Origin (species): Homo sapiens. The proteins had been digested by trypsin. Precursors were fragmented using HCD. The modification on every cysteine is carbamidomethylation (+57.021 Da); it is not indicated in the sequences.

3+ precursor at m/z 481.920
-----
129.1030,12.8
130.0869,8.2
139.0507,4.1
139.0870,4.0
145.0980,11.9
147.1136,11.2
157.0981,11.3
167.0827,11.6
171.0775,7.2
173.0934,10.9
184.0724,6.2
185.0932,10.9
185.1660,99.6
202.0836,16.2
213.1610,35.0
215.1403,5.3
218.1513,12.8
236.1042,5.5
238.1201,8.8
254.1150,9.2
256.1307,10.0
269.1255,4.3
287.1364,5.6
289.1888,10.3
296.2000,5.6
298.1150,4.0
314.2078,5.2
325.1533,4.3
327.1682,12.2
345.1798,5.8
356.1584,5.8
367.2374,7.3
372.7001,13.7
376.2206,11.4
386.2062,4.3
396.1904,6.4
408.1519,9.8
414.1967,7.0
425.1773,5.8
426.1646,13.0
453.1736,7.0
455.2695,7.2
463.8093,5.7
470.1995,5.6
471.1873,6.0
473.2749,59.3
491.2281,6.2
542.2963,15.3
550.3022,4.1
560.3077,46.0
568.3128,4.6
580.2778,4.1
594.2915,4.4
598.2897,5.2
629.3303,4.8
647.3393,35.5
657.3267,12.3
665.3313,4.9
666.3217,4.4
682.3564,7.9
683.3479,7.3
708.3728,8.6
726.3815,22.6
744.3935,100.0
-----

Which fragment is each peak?
129.10 is y1-H2O | 130.09 is y1-NH3 | 145.10 is y3++ | 147.11 is y1 | 157.10 is int PS-CO | 167.08 is int PS-H2O | 173.09 is int TA | 184.07 is int NS-H2O | 185.09 is int PS | 185.17 is a2 | 202.08 is int NS | 213.16 is b2 | 215.14 is int LT | 218.15 is y2 | 238.12 is int PSA-H2O | 256.13 is int PSA | 269.13 is int TAN-H2O | 287.14 is int TAN | 289.19 is y3 | 296.20 is b3-H2O | 314.21 is b3 | 327.17 is int PSAA | 367.24 is b4-H2O | 372.70 is y8++ | 376.22 is y4 | 473.27 is y5 | 542.30 is y6-H2O | 560.31 is y6 | 568.31 is b6-H2O | 629.33 is y7-H2O | 647.34 is y7 | 682.36 is b7-H2O | 726.38 is y8-H2O | 744.39 is y8

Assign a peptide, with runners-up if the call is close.
VLTANSNPSSPSAAK
ID confidence: 99%
Could also be: -

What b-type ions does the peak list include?
b2 and b3.

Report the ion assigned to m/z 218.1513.
m/z 218.1513: y2, the last 2 residues (AK), charge 1+.

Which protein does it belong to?
MRG/MORF4L-binding protein (MRGBP, Q9NV56), residues 186 to 200.

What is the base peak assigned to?
The ion y8 accounts for m/z 744.3935: the last 8 residues (PSSPSAAK), charge 1+.